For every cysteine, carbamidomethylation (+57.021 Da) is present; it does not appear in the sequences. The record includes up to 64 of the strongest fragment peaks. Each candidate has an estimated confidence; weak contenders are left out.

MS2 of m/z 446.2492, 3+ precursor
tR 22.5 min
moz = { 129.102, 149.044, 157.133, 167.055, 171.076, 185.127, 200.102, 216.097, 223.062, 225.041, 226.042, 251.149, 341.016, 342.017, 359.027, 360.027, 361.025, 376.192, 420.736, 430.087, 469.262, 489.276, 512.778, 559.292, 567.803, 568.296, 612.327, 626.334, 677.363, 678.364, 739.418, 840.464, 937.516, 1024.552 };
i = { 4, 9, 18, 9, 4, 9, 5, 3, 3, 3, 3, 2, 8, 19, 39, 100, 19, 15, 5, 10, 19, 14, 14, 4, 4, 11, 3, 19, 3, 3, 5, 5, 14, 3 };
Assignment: LAQSPTLHLGGSR (secure)
Error: -0.1 ppm; Backbone bonds with an ion: 9 of 12; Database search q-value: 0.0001; Protein's organism: Mycolicibacterium smegmatis; Measured neutral mass: 1335.726 Da; Order taken from the database: G10-R13
Annotated peaks: 157.13 a2, 185.13 b2, 376.19 y4, 420.74 y8++, 469.26 y9++, 489.28 y5, 512.78 y10++, 567.80 y11-H2O++, 568.30 y11-NH3++, 612.33 y12++, 626.33 y6, 739.42 y7, 840.46 y8, 937.52 y9, 1024.55 y10

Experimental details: Sample source (organism): Mycolicibacterium smegmatis. Anti-FLAG M2 resin immunoprecipitation from lysates, elution with 3x FLAG peptide, tryptic digestion; nanoLC on Acclaim PepMap100 50 cm column coupled to Orbitrap Fusion Lumos, label-free. Recorded for this sample: material: cells; genotype: ApeB-FLAG; treatment: anhydrotetracycline induction; dose: 10 ng/mL anhydrotetracycline; time: stationary phase (24 h); medium: Middlebrook 7H9 with 0.2% glycerol and 0.05% Tween 80; extract: anti-FLAG immunoprecipitation eluate. Protease: trypsin. Note that the data were acquired on Orbitrap Fusion Lumos with HCD fragmentation.